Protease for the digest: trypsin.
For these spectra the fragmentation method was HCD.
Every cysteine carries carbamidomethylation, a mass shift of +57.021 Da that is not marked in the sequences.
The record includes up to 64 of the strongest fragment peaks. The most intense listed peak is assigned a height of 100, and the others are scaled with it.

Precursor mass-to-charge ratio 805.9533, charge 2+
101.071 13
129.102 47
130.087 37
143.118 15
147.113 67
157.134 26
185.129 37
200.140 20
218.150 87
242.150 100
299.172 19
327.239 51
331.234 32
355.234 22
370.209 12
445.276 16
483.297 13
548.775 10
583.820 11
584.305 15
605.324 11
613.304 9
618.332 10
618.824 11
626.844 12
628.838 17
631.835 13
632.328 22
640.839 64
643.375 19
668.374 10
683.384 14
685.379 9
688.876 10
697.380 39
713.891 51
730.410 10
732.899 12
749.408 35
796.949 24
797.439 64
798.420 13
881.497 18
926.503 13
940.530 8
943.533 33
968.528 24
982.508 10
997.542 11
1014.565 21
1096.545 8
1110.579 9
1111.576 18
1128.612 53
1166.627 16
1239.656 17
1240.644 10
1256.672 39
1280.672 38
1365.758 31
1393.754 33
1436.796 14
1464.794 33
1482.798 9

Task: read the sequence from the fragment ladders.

In neutral form, the 2+ precursor at m/z 805.9533 has a mass of 1609.892 Da.

y ions: C-terminus first, starting mass water plus a proton (19.018):
y1 147.113: +128.095 = K
y2 218.150: +71.037 = A
y3 331.234: +113.084 = L/I
y4 445.276: +114.042 = N
y6 643.375: +198.099 = perhaps P + T (order unknown)
y7 730.410: +87.035 = S
y9 943.533: +213.123 = perhaps G + R, or N + V (order unknown)
y10 1014.565: +71.032 = A
y11 1128.612: +114.047 = N
y12 1256.672: +128.060 = Q
Step from the final y ion to the whole peptide (MH+): 354.23 = a stretch that the mass alone does not identify

Start at 1.007 (a proton) and follow the b series from the N-terminus:
b2 185.129: +184.122 = perhaps A + L/I (order unknown)
b3 242.150: +57.021 = G
b4 355.234: +113.084 = L/I
b5 483.297: +128.063 = Q
b7 668.374: +185.077 = perhaps A + N, or G + Q (order unknown)
b9 881.497: +213.123 = perhaps G + R, or N + V (order unknown)
b10 968.528: +87.031 = S
b12 1166.627: +198.099 = perhaps P + T (order unknown)
b13 1280.672: +114.045 = N
b14 1393.754: +113.082 = L/I
b15 1464.794: +71.040 = A
Difference between MH+ less water and the last b ion: 128.09 = K

Reading, N- to C-terminus: {184.122}GLQNA{213.123}S{198.099}NLAK (unresolved stretches are given as masses). L = Leu or Ile.

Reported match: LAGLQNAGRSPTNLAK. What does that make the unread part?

The gap of 184.122 is LA, calculated 184.121.
The gap of 213.123 is GR, calculated 213.123.
The gap of 198.099 is PT, calculated 198.100.
Whole peptide: calculated 1609.890 Da, measured 1609.892.

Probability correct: 99%
Peak labels:
| m/z | ion |
|---|---|
| 101.071 | immonium Q |
| 129.102 | y_1-H2O |
| 130.087 | y_1-NH3 |
| 147.113 | y_1 |
| 157.134 | a_2 |
| 185.129 | b_2 |
| 200.140 | y_2-H2O |
| 218.150 | y_2 |
| 242.150 | b_3 |
| 299.172 | internal-GLQ |
| 327.239 | a_4 |
| 331.234 | y_3 |
| 355.234 | b_4 |
| 370.209 | internal-AGLQ |
| 445.276 | y_4 |
| 483.297 | b_5 |
| 583.820 | b_12++ |
| 628.838 | y_12++ |
| 631.835 | b_13-H2O++ |
| 632.328 | b_13-NH3++ |
| 640.839 | b_13++ |
| 643.375 | y_6 |
| 668.374 | b_7 |
| 685.379 | y_13++ |
| 697.380 | b_14++ |
| 713.891 | y_14++ |
| 730.410 | y_7 |
| 732.899 | b_15++ |
| 749.408 | y_15++ |
| 796.949 | p-H2O++ |
| 797.439 | p-NH3++ |
| 881.497 | b_9 |
| 926.503 | y_9-NH3 |
| 940.530 | a_10 |
| 943.533 | y_9 |
| 968.528 | b_10 |
| 997.542 | y_10-NH3 |
| 1014.565 | y_10 |
| 1111.576 | y_11-NH3 |
| 1128.612 | y_11 |
| 1166.627 | b_12 |
| 1256.672 | y_12 |
| 1280.672 | b_13 |
| 1365.758 | a_14 |
| 1393.754 | b_14 |
| 1436.796 | a_15 |
| 1464.794 | b_15 |